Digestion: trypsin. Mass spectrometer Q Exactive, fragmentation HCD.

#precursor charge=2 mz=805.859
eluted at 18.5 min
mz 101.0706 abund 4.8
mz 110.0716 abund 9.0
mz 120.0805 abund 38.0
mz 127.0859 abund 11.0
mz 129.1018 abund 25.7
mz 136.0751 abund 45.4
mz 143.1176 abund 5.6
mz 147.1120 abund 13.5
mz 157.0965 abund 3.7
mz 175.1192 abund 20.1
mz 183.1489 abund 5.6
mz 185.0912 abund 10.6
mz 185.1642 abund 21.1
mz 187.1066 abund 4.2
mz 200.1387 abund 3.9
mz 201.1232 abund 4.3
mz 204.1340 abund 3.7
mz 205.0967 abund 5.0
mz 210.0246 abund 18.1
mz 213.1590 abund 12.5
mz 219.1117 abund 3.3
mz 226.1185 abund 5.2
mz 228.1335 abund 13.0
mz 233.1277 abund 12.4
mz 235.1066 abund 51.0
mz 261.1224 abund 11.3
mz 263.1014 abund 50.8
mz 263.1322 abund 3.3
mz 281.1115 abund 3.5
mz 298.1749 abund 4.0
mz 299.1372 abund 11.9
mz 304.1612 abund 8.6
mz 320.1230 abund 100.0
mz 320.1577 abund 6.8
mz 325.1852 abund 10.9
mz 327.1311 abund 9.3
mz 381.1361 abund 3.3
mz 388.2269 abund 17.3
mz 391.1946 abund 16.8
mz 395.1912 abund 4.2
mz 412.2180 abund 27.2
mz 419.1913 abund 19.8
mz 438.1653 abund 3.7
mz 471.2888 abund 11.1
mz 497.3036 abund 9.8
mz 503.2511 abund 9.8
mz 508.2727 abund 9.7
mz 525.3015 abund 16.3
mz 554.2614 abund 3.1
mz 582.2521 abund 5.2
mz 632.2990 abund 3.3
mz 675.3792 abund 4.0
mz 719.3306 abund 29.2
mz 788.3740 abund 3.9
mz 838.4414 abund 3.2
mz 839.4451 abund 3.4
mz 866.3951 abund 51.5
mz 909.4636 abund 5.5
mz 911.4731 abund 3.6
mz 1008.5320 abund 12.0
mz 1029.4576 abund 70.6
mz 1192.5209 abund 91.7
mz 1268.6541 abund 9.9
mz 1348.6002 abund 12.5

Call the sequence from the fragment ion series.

Charge 2+ and m/z 805.859 put the neutral mass of the precursor at 1609.703 Da.

y series, C-terminal residue first, counted from water plus a proton (19.018):
y1 175.1192: +156.1014 = R
y3 388.2269: +213.1077 = possibly G + R, or N + V (order not shown)
y4 503.2511: +115.0242 = D
y5 632.2990: +129.0479 = E
y6 719.3306: +87.0316 = S
y7 866.3951: +147.0645 = F
y8 1029.4576: +163.0625 = Y
y9 1192.5209: +163.0633 = Y
y11 1348.6002: +156.0793 = possibly G + V (order not shown)
From the end of the y ladder to the whole peptide (MH+): 262.11 = possibly D + F (order not shown)

b series, N-terminal residue first, counted from a proton (1.007):
b2 263.1014: +262.0941 = possibly D + F, or M + M (order not shown)
b3 320.1230: +57.0216 = G
b4 419.1913: +99.0683 = V
b5 582.2521: +163.0608 = Y

Sequence with mass gaps: [262.0941 Da]GVYYFSED[213.1077 Da]R.

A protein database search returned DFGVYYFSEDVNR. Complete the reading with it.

262.0941 Da is DF, whose residues add up to 262.095.
213.1077 Da is VN, whose residues add up to 213.111.
Peptide mass: 1609.705 Da (calculated).

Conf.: near certain, 99%
Fragment annotation:
b3: 320.1230
y9: 1192.5209
y8: 1029.4576
y7: 866.3951
a2: 235.1066
b2: 263.1014
immonium Y: 136.0751
immonium F: 120.0805
y6: 719.3306
GV-CO internal: 129.1018
y1: 175.1192
b4: 419.1913
y3: 388.2269
a4: 391.1946
y11: 1348.6002
YY-CO internal: 299.1372
y4: 503.2511
YY internal: 327.1311
GVY internal: 320.1577
b5: 582.2521
FG internal: 205.0967
GV internal: 157.0965
y5: 632.2990
a5: 554.2614
Another precursor seems to contribute: LVEPYVAYGFPNLK/2 at m/z 805.44, with y1 147.1120, b2 213.1590, y4 471.2888, y6 675.3792, y7 838.4414, y11 1268.6541